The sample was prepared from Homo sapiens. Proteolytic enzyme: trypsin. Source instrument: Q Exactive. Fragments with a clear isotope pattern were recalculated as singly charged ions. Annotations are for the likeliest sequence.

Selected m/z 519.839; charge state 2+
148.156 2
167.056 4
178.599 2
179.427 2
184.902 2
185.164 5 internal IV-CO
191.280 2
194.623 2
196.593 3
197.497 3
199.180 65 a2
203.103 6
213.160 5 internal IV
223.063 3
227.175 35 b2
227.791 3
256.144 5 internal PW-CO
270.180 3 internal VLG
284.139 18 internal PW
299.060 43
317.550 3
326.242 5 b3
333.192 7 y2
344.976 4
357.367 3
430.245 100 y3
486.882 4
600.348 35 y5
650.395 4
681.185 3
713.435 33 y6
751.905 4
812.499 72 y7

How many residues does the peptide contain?
It contains 9 residues.

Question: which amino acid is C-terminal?
Lysine (K)

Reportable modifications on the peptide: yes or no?
No, none to report.

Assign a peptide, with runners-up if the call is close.
LIVLGLPWK (prob. 99%)

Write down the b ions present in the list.
b2 and b3.

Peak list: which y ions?
y2, y3, y5, y6 and y7.